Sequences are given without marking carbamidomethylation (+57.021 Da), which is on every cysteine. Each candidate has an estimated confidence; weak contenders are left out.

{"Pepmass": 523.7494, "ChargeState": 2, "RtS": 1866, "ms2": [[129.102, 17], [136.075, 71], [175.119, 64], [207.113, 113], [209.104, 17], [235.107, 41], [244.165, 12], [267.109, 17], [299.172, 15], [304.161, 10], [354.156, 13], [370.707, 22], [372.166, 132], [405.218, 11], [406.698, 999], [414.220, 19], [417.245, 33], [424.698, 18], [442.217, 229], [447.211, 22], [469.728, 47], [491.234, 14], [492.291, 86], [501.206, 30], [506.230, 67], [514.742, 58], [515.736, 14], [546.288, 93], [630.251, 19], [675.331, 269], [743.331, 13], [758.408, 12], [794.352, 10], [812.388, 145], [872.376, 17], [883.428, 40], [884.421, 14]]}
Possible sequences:
#1 YAHEELER	very strong
Monoisotopic mass: 1045.4829 Da
Precursor error: +1.3 ppm
Matched intensity: 86%
Bond coverage: 7 of 7
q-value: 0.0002
Protein: Pre-mRNA-splicing factor sap61 (sap61, O59706)
Position in protein: 11-18
Protein's organism: Schizosaccharomyces pombe
Observed mass: 1045.484 Da
Residues the ladder does not order: none
Peak identities:
Imm-Y: 136.08
y1: 175.12
a2: 207.11
internal-AH: 209.10
b2: 235.11
internal-HE: 267.11
y2: 304.16
b3-H2O: 354.16
b3: 372.17
y6^2: 406.70
y3: 417.25
y7^2: 442.22
b4: 501.21
precursor-H2O^2: 514.74
y4: 546.29
b5: 630.25
y5: 675.33
b6: 743.33
y6: 812.39
b7: 872.38
y7: 883.43

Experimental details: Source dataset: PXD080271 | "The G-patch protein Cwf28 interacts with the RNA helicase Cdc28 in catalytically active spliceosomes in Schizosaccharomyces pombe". organism=Schizosaccharomyces pombe. Sample conditions: strain: h- cwf28-TAP::KanMX4; genotype: Cwf28 C-terminally TAP-tagged; material: tandem affinity purification eluate from cells; treatment: bait: Cwf28-TAP; medium: YE + 5S, 32 °C; extract: tandem affinity purification, tryptic digest. Proteolytic enzyme: trypsin. MS/MS on LTQ Orbitrap Elite, fragmentation by HCD.